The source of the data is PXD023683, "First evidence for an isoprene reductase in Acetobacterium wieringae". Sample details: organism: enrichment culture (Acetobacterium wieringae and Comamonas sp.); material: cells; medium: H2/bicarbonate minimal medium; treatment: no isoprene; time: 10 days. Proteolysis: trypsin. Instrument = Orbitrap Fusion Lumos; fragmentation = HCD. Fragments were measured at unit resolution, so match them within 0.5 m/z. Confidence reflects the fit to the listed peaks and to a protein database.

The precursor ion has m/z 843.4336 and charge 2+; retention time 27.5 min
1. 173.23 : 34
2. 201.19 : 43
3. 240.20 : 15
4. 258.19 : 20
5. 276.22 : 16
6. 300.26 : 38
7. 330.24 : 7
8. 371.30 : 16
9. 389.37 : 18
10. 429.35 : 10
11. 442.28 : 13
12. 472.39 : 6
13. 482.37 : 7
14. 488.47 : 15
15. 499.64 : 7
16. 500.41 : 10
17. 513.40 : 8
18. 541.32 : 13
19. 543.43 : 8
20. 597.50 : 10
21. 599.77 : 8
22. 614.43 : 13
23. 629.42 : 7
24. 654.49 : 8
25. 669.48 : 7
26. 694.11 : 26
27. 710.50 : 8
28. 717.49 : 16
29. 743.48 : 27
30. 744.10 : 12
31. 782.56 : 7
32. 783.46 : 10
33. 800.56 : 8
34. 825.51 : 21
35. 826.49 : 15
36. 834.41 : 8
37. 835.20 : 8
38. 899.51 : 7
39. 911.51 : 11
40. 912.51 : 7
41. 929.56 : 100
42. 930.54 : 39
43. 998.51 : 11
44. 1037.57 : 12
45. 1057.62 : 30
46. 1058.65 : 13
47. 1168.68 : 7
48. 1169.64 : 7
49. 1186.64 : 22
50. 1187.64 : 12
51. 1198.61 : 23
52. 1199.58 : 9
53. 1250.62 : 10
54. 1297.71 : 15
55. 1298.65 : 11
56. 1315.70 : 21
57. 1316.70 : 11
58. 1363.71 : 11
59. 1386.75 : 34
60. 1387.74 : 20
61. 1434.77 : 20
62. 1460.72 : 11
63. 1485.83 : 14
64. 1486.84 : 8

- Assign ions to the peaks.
  276.22 = y(2)+ +EK; 389.37 = y(3)+ +L; 488.47 = y(4)+ +V; 717.49 = y(6)+ +ND; 929.56 = y(8)+ +PD; 1057.62 = y(9)+ +K; 1186.64 = y(10)+ +E; 1315.70 = y(11)+ +E; 1386.75 = y(12)+ +A; 694.11 = y(12)++; 1485.83 = y(13)+ +V; 743.48 = y(13)++; 201.19 = b(2)+ +SI; 300.26 = b(3)+ +V; 371.30 = b(4)+ +A; 500.41 = b(5)+ +E; 629.42 = b(6)+ +E; 1198.61 = b(11)+; 599.77 = b(11)++; 1297.71 = b(12)+ +V; 258.19 = y(2)-H2O+; 911.51 = y(8)-H2O+; 1168.68 = y(10)-H2O+; 1169.64 = y(10)-NH3+; 482.37 = b(5)-H2O+; 173.23 = a(2)+; 472.39 = a(5)+; 834.41 = parent-H2O++; 930.54 = y(8)+ isotope; 1058.65 = y(9)+ isotope; 1187.64 = y(10)+ isotope; 1199.58 = b(11)+ isotope; 1316.70 = y(11)+ isotope; 1387.74 = y(12)+ isotope; 1486.84 = y(13)+ isotope

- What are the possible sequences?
  SIVAEEKPDNDVLEK
ID confidence: 0.99